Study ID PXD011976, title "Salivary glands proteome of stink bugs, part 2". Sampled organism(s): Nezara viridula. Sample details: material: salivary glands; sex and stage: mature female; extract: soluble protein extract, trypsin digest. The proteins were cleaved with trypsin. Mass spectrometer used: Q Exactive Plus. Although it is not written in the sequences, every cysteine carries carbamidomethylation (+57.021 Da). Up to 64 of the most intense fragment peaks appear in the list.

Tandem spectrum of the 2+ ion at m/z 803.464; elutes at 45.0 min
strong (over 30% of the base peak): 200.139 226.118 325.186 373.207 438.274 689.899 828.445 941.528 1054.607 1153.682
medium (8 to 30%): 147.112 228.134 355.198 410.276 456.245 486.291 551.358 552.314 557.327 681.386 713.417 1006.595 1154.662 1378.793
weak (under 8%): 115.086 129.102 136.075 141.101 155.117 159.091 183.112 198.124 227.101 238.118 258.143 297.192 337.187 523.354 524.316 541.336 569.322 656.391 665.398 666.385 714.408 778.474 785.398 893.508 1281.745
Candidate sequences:
1. NLPQVLLN(+0.98)GVALPEK, probability 0.99
Modified residues: deamidation on N8
Monoisotopic mass: 1604.9138 Da
Bonds covered: 12 of 14
What each peak is: 147.112 y1, 373.207 y3, 486.291 y4, 557.327 y5, 656.391 y6, 713.417 y7, 828.445 y8, 941.528 y9, 1054.607 y10, 1153.682 y11, 1281.745 y12, 1378.793 y13, 689.899 y13++, 228.134 b2, 325.186 b3, 552.314 b5, 665.398 b6, 778.474 b7, 893.508 b8, 129.102 y1-H2O, 258.143 y2-H2O, 355.198 y3-H2O, 681.386 y13-NH3++, 200.139 a2, 297.192 a3, 524.316 a5, 198.124 internal PQ-CO, 226.118 internal PQ, 227.101 internal PE, 551.358 internal PQVLL, 666.385 internal PQVLLN(+0.98)